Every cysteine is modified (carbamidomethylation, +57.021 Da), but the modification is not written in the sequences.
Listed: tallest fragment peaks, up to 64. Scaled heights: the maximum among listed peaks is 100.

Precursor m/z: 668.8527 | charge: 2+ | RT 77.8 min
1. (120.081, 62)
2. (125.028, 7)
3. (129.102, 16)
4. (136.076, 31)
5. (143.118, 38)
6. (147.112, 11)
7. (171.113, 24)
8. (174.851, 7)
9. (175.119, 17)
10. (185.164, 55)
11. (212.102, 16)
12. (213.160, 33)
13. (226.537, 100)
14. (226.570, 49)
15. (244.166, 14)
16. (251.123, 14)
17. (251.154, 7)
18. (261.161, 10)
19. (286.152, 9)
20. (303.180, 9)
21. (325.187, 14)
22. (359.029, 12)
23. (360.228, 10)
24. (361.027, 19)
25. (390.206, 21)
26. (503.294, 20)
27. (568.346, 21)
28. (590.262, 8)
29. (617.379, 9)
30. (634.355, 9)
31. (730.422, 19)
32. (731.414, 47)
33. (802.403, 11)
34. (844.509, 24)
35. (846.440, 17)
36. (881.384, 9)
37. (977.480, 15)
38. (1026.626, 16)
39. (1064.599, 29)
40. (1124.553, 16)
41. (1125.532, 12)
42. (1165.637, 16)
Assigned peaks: 147.112 (y1), 244.166 (y2), 568.346 (y5), 731.414 (y6), 846.440 (y7), 977.480 (y8), 1124.553 (y9), 213.160 (b2), 360.228 (b3), 129.102 (y1-H2O), 185.164 (a2), 325.187 (internal-PNL), 120.081 (imm. F), 136.076 (imm. Y)
Assignment: VLFMDYPNLPK (secure)
Formula: C64H97N13O16S | Error: +0.9 ppm | Observed mass: 1335.691 Da

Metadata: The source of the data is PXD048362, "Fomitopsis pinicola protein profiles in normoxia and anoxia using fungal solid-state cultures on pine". The sample material stems from Fomitopsis pinicola. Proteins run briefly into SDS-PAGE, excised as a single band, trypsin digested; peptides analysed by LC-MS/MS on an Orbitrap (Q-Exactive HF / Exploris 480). Enzyme: trypsin. Mass spectrometer: Orbitrap Exploris 480.